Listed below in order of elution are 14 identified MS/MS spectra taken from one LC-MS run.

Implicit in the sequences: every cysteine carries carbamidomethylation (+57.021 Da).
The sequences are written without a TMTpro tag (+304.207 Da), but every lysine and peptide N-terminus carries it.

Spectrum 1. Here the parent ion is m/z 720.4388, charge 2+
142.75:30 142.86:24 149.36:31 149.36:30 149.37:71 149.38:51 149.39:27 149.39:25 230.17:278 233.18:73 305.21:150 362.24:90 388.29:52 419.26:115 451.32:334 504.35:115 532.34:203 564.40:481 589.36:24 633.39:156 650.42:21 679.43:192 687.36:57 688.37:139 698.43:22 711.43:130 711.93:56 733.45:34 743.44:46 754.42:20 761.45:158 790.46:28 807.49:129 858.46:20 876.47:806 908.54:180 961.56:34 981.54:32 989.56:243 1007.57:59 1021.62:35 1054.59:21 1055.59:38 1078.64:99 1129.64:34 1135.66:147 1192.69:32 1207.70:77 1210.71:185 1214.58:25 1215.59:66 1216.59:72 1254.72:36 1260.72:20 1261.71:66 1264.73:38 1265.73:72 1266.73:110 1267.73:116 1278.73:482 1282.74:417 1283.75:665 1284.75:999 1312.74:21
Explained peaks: y1 451.32 | y2 564.40 | y3 679.43 | y4 807.49 | y5 908.54 | y6 1021.62 | y7 1078.64 | b1 362.24 | b2 419.26 | b3 532.34 | b4 633.39 | b5 761.45 | b6 876.47 | b7 989.56 | y4-NH3 790.46 | b5-H2O 743.44 | b6-H2O 858.46 | a3 504.35 | a5 733.45 | a7 961.56 | p-H2O^2 711.43 | p-NH3^2 711.93 | tag ion 305.21
Candidate peptides:
1. GGLTQDLK - 0.99
Formula: C51[13C]14H112N12[15N]4O19
From protein: Cytochrome c oxidase assembly factor 7 (COA7, Q96BR5)
Protein positions: 83-90

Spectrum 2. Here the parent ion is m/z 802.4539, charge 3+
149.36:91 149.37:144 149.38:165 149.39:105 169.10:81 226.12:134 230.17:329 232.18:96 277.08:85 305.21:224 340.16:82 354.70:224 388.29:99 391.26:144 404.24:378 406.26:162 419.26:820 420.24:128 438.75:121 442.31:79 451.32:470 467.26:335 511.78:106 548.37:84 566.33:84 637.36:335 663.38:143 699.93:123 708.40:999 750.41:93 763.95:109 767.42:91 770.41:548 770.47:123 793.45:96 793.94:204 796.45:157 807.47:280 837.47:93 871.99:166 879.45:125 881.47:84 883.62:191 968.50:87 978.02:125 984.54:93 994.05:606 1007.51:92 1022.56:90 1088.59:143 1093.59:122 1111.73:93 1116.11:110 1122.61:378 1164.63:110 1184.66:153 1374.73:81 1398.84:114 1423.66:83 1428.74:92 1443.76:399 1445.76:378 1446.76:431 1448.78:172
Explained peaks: y1 451.32 | y2 883.62 | y2^2 442.31 | y4 1111.73 | y7 1398.84 | y7^2 699.93 | y8^2 763.95 | y10^2 871.99 | y12^2 994.05 | b1 419.26 | b3 663.38 | b4 750.41 | b5 879.45 | b6 1007.51 | b10 1423.66 | b12^2 978.02 | a1 391.26 | p-H2O^3 796.45 | tag ion 305.21
Candidate peptides:
1. NPFSEQGTEEVKK - 0.99
Formula: C88[13C]21H176N20[15N]6O33
From protein: Girdin (CCDC88A, Q3V6T2)
Protein positions: 111-123

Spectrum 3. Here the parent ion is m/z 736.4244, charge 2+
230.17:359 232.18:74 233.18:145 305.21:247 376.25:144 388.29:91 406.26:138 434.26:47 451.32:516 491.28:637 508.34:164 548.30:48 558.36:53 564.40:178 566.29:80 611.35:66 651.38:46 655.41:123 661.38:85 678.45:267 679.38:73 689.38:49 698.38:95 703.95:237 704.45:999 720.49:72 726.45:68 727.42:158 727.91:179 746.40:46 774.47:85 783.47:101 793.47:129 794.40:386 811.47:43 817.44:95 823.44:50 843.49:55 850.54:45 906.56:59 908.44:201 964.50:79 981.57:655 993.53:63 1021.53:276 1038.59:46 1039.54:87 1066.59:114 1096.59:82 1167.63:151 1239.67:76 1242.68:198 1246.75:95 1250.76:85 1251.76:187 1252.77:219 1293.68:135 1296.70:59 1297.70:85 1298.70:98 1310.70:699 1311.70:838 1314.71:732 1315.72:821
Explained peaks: y1 451.32 | y2 564.40 | y3 678.45 | y4 793.47 | y5 906.56 | y6 1066.59 | b1 406.26 | b2 566.29 | b3 679.38 | b4 794.40 | b5 908.44 | b6 1021.53 | a3 651.38 | a6 993.53 | p-H2O^2 727.42 | p-NH3^2 727.91 | tag ion 305.21
Candidate peptides:
1. TCLDNLK - 0.98
Formula: C51[13C]14H112N12[15N]4O19S
From protein: Ras GTPase-activating-like protein IQGAP2 (IQGAP2, Q13576)
Protein positions: 1448-1454

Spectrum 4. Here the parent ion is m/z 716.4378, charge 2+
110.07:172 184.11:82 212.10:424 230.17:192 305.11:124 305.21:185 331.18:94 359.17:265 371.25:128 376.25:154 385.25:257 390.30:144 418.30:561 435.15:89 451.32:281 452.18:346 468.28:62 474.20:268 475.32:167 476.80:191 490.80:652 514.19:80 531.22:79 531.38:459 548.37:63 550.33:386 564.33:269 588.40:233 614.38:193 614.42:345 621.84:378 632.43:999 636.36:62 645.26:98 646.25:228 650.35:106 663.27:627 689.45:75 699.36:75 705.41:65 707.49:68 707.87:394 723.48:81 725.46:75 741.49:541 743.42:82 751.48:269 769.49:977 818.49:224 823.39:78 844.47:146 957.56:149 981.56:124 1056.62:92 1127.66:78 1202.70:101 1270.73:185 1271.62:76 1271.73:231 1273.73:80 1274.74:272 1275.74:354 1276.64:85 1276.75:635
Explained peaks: y1 451.32 | y2 614.38 | y3 743.42 | y4 844.47 | y5 957.56 | y6 1056.62 | b1 376.25 | b2 475.32 | b3 588.40 | b4 689.45 | b5 818.49 | b6 981.56 | tag ion 305.21
Candidate peptides:
1. AVLTEYK - 0.90
Formula: C54[13C]14H112N10[15N]4O18
From protein: Proline and serine-rich protein 1 (PROSER1, Q86XN7)
Protein positions: 16-22

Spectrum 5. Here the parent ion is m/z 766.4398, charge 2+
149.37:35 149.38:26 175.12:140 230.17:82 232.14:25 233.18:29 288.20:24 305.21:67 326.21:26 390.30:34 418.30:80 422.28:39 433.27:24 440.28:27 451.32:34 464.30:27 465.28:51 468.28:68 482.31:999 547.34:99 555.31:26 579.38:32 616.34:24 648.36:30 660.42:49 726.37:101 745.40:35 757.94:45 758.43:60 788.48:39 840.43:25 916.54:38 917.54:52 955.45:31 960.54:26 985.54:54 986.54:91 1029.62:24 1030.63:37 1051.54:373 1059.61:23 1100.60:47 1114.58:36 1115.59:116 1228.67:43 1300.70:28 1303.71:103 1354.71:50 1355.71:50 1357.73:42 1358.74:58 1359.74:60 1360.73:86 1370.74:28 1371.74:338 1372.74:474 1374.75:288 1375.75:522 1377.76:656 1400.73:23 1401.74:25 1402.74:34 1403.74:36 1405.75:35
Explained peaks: y1 175.12 | y5 616.34 | y8 985.54 | y9 1114.58 | b1 418.30 | b2 547.34 | b3 660.42 | b4 788.48 | b5 916.54 | b6 1029.62 | a1 390.30 | tag ion 305.21
Candidate peptides:
1. LELQQLQAER - 0.90
Formula: C60[13C]7H115N17[15N]2O21
From protein: Nestin (NES, P48681)
Protein positions: 223-232

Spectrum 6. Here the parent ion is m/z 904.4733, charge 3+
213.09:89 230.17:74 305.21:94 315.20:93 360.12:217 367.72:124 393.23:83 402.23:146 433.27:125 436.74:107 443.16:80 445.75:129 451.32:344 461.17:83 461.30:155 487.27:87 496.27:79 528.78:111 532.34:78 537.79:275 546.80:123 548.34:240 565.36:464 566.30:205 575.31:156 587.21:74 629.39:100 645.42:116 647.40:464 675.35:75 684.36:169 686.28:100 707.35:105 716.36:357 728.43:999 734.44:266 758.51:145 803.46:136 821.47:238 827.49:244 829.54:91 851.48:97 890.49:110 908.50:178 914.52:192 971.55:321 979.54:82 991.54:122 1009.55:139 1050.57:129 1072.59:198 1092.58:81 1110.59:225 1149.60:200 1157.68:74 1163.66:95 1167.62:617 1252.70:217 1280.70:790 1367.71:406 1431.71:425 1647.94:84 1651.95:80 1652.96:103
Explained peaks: y1 451.32 | y2 565.36 | y3 728.43 | y4 827.49 | y5 914.52 | y6 971.55 | y7 1072.59 | y10 1431.71 | y10^2 716.36 | b2 461.30 | b3 548.34 | b4 647.40 | b5 734.44 | b6 821.47 | b7 908.50 | b8 1009.55 | b9 1110.59 | b10 1167.62 | b11 1280.70 | y10-CH4SO 1367.71 | y10-CH4SO^2 684.36 | y10-H2O^2 707.35 | b4-H2O 629.39 | b6-H2O 803.46 | b7-H2O 890.49 | b8-H2O 991.54 | b9-H2O 1092.58 | b10-H2O 1149.60 | a11 1252.70 | internal PD 213.09 | internal PDM[+15.9949] 360.12 | internal PDM[+15.9949]T 461.17 | tag ion 305.21
Candidate peptides:
1. GVSVSSSTTGLPDM[+15.9949]TGSVYNK - 0.99
Formula: C103[13C]14H193N25[15N]4O41S
From protein: Ubiquitin-associated protein 2 (UBAP2, Q5T6F2)
Protein positions: 1002-1022

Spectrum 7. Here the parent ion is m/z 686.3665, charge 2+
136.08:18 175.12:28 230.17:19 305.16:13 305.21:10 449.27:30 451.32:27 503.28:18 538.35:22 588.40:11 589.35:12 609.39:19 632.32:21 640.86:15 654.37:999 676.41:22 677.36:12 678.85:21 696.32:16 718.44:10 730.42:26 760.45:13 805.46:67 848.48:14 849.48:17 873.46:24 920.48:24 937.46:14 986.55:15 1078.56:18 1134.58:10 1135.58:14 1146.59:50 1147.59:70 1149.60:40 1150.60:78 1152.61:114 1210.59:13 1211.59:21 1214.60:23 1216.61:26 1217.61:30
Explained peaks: y1 175.12 | y5 676.41 | y6 805.46 | y7 920.48 | b3 696.32 | b5 937.46 | y2-NH3 305.16 | b2-CH4SO 503.28 | b3-CH4SO 632.32 | b5-CH4SO 873.46 | b6-CH4SO 986.55 | p-CH4SO^2 654.37 | p-H2O^2 677.36 | tag ion 305.21
Candidate peptides:
1. M[+15.9949]DELQLFR - 0.90
Formula: C54[13C]7H99N13[15N]2O18S
From protein: Transitional endoplasmic reticulum ATPase (VCP, P55072)
Protein positions: 46-53

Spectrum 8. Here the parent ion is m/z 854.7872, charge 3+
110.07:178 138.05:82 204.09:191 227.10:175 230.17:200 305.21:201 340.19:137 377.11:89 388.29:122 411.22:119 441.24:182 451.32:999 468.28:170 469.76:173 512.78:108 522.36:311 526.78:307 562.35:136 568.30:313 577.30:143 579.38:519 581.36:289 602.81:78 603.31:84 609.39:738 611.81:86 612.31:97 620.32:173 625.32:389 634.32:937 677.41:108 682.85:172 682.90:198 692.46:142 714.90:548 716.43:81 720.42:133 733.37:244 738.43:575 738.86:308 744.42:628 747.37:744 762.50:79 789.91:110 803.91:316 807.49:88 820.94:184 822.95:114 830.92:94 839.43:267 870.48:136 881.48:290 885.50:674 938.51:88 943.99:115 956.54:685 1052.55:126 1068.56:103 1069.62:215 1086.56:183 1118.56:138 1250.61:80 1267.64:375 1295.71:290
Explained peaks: y1 451.32 | y2 522.36 | y3 609.39 | y4 738.43 | y5 885.50 | y6 956.54 | y7 1069.62 | y9 1295.71 | b1 468.28 | b2 581.36 | b3 744.42 | b4 881.48 | b4^2 441.24 | b5 938.51 | b5^2 469.76 | b6 1052.55 | b6^2 526.78 | b7^2 577.30 | b8 1267.64 | b8^2 634.32 | b9^2 682.85 | b10^2 747.37 | b11^2 803.91 | b12^2 839.43 | y4-H2O 720.42 | b7-H2O^2 568.30 | b8-NH3 1250.61 | b8-H2O^2 625.32 | b10-NH3^2 738.86 | b12-NH3^2 830.92 | a3 716.43 | internal PE 227.10 | internal PEL 340.19 | internal PELA 411.22 | imm H 110.07 | tag ion 305.21
Candidate peptides:
1. YLYHGNTNPELAFESAK - 0.99
Formula: C105[13C]14H178N24[15N]4O34
From protein: Nuclear pore complex protein Nup205 (NUP205, Q92621)
Protein positions: 902-918

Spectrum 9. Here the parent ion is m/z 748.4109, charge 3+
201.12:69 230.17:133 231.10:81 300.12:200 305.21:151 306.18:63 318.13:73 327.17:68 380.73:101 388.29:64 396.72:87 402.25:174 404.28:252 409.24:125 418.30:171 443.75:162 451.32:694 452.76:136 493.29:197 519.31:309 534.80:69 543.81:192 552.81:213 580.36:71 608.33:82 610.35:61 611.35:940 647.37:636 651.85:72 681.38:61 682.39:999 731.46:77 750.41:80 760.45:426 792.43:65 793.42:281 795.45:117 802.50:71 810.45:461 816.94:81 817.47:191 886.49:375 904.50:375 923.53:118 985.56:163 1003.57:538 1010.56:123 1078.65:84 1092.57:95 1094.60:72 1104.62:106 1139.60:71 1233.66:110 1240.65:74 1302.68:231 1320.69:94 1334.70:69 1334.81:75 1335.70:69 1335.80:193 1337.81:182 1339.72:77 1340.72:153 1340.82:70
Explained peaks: y1 451.32 | y2 611.35 | y2^2 306.18 | y3 682.39 | y4 810.45 | y5 923.53 | y6 1010.56 | y7 1139.60 | y8 1240.65 | y9 1339.72 | b1 404.28 | y4-H2O 792.43 | y4-NH3 793.42 | b6-NH3 886.49 | b7-NH3 985.56 | b10-NH3 1302.68 | internal VT 201.12 | internal TE 231.10 | internal TES-H2O 300.12 | internal TES 318.13 | tag ion 305.21 | y9 13C 1340.72
Candidate peptides:
1. VNQIGSVTESLQACK picked at isotope +1 - 0.90
Formula: C83[13C]14H166N22[15N]4O31S

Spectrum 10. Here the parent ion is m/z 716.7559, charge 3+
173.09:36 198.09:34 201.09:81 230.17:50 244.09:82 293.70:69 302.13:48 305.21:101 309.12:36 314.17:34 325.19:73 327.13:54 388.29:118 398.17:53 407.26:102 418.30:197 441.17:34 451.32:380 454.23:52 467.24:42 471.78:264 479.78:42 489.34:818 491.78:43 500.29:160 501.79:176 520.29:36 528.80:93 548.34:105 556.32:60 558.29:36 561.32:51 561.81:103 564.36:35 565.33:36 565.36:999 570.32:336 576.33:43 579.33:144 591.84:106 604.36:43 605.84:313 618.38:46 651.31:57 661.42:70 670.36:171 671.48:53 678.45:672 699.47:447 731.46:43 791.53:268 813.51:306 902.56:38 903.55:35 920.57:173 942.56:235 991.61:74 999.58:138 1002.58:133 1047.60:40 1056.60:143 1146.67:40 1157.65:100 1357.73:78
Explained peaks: y1 451.32 | y2 565.36 | y3 678.45 | y4 791.53 | y5 920.57 | y6 991.61 | b1 418.30 | b2 489.34 | b4 699.47 | b5 813.51 | b6 942.56 | b7 999.58 | b8 1056.60 | b9 1157.65 | b11 1357.73 | y2-NH3 548.34 | y3-NH3 661.42 | y5-H2O 902.56 | y5-NH3 903.55 | a4 671.48 | internal TA 173.09 | internal AE 201.09 | internal NE 244.09 | internal TAE 302.13 | internal AEL 314.17 | internal PLN 325.19 | internal PLNE 454.23 | tag ion 305.21
Candidate peptides:
1. LAPLNEGGTAELLNK - 0.99
Formula: C83[13C]14H164N20[15N]4O29
From protein: Leucine zipper transcription factor-like protein 1 (LZTFL1, Q9NQ48)
Protein positions: 138-152

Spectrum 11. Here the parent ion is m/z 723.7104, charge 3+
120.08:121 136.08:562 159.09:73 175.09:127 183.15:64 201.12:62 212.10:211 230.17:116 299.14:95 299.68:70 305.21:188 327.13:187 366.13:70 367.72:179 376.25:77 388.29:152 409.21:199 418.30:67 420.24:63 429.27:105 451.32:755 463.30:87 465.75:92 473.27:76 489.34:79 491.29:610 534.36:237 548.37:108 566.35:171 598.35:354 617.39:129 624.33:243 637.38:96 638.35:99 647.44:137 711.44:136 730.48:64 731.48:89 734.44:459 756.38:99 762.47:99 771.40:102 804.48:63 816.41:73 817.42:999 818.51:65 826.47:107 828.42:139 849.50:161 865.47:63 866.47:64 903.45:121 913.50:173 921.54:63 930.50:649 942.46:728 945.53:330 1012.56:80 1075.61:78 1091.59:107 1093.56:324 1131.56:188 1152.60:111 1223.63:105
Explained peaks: y1 451.32 | y2 598.35 | y2^2 299.68 | y3 711.44 | y4 826.47 | y5 913.50 | b1 491.29 | b4 817.42 | b5 930.50 | b6 1093.56 | y2-CH4SO 534.36 | y3-CH4SO 647.44 | y4-CH4SO 762.47 | y5-CH4SO 849.50 | y6-CH4SO 1012.56 | a1 463.30 | internal PN 212.10 | internal PND 327.13 | internal YSD 366.13 | imm Y 136.08 | imm W 159.09 | tag ion 305.21
Candidate peptides:
1. WPNDIYYSDLM[+15.9949]K - 0.99
Formula: C88[13C]14H151N17[15N]4O28S
From protein: Biotin--protein ligase (HLCS, P50747)
Protein positions: 568-579

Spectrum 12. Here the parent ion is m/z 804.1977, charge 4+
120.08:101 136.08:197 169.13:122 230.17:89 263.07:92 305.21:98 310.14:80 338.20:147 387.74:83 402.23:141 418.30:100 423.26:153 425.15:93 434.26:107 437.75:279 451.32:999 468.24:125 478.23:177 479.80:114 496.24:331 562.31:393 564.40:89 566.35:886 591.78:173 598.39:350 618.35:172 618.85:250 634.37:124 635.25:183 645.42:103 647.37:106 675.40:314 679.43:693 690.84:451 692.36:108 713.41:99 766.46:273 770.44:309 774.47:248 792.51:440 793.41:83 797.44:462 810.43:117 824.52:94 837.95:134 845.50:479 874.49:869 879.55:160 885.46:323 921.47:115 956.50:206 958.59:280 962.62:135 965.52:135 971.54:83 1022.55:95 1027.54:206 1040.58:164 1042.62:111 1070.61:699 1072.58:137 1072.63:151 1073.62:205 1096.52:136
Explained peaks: y1 451.32 | y2 566.35 | y3 679.43 | y4 792.51 | y6 962.62 | y17^2 1072.58 | b1 434.26 | b2 562.31 | b3 675.40 | b5 874.49 | b6 971.54 | b7 1070.61 | y17-CH4SO^2 1040.58 | a7 1042.62 | internal PPD 310.14 | internal PPDSV 496.24 | tag ion 305.21
Candidate peptides:
1. EQLQAPVPPDSVPSLQNM[+15.9949]GLLLDK - 0.90
Formula: C130[13C]14H239N31[15N]4O44S
From protein: Pre-B-cell leukemia transcription factor-interacting protein 1 (PBXIP1, Q96AQ6)
Protein positions: 251-274
Probable co-eluting peptide: LNLEAINYM[+15.9949]AADGDFK, charge 3, m/z 803.76; its peaks: y2 598.39 | b3 645.42 | y3 713.41 | y4 770.44 | b4 774.47 | b5 845.50 | y5 885.46 | y6 956.50 | b6 958.59 | y7 1027.54 | b7 1072.63

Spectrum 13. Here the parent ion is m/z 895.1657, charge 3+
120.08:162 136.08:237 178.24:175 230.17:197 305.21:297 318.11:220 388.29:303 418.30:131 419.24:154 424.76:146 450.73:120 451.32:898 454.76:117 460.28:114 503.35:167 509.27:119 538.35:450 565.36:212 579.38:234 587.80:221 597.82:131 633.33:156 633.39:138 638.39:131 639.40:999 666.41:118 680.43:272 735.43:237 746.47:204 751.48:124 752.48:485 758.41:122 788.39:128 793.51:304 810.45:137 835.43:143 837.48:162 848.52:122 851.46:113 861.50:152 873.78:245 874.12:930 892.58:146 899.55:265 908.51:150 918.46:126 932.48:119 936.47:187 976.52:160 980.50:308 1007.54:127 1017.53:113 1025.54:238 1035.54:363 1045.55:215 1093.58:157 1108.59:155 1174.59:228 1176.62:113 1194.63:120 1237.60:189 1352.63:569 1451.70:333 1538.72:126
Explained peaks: y1 451.32 | y4 810.45 | y6 1025.54 | b4 735.43 | b5 848.52 | imm F 120.08 | tag ion 305.21
Candidate peptides:
1. SPVFIAQVGQDLVSQTEEK - 0.90
Formula: C107[13C]14H197N25[15N]4O38
From protein: G protein-coupled receptor kinase 5 (GRK5, P34947)
Protein positions: 114-132

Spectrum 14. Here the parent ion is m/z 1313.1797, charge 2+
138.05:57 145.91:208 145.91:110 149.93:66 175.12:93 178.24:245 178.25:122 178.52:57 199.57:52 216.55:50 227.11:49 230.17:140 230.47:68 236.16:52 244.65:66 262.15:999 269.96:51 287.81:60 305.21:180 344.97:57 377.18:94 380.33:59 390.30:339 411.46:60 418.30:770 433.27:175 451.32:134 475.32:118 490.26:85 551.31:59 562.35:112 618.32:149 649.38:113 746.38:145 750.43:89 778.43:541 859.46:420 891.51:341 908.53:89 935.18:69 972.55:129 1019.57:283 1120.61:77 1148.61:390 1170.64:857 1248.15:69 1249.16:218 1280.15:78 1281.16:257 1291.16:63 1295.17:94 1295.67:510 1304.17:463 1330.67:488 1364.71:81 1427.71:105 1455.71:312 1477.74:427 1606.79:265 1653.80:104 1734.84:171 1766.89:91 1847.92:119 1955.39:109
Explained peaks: y1 175.12 | y2 262.15 | y3 377.18 | y4 490.26 | y5 618.32 | y6 746.38 | y7 859.46 | y8 972.55 | y10 1170.64 | y11 1330.67 | y12 1477.74 | y13 1606.79 | y14 1734.84 | y15 1847.92 | b1 418.30 | b2 475.32 | b3 562.35 | b4 649.38 | b5 778.43 | b6 891.51 | b7 1019.57 | b8 1148.61 | b9 1295.67 | b10 1455.71 | b12 1653.80 | b13 1766.89 | a1 390.30 | a5 750.43 | a8 1120.61 | a10 1427.71 | p-H2O^2 1304.17 | tag ion 305.21
Candidate peptides:
1. IGSSELQEFCPTILQQLDSR - 0.99
Formula: C107[13C]7H186N28[15N]2O38S
From protein: Metal cation symporter ZIP14 (SLC39A14, Q15043)
Protein positions: 109-128

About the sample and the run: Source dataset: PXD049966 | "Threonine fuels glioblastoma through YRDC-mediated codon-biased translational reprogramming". Species: Homo sapiens. Sample details: strain: GSC456; material: glioblastoma stem cells; health: glioblastoma; fraction: 04. Proteolysis was carried out with trypsin. The fragmentation method was HCD, and the measurements were made on Orbitrap Fusion Lumos.